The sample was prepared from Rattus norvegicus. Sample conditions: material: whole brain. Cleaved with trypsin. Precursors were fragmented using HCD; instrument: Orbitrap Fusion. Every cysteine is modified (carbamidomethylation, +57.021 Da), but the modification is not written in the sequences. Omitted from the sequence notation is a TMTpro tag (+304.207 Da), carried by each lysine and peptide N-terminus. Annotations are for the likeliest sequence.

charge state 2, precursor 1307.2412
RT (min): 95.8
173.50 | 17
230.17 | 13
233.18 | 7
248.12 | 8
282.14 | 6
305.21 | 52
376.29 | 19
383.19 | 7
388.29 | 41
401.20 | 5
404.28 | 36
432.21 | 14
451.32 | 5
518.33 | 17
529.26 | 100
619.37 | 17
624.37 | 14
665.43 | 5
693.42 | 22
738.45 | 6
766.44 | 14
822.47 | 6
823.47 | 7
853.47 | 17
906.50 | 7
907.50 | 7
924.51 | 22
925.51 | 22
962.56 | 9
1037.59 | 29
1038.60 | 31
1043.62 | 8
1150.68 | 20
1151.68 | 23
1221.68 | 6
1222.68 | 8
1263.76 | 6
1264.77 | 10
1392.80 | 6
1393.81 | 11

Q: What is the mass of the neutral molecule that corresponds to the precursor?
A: 2612.468 Da, where the mass equals 2 times (m/z − 1.00728).

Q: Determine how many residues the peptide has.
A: Residue count: 18.

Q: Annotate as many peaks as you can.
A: y(2) at 248.12, y(4) at 432.21, y(5) at 529.26, y(8) at 1221.68, b(1) at 404.28, b(2) at 518.33, b(3) at 619.37, b(4) at 766.44, b(5) at 853.47, b(6) at 924.51, b(7) at 1037.59, b(8) at 1150.68, b(9) at 1263.76, b(10) at 1392.80, b(6)-H2O at 906.50, a(1) at 376.29, a(4) at 738.45, int. PPS at 282.14, int. PPST at 383.19, int. PYK at 693.42, int. EPYK at 822.47, cleaved tag at 305.21, b(6)-H2O iso1 at 907.50, b(6) iso1 at 925.51, b(7) iso1 at 1038.60, b(8) iso1 at 1151.68, y(8) iso1 at 1222.68

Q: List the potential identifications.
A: VNTFSALLLEPYKPPSTQ (almost certain)

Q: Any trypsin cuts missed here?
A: There are none.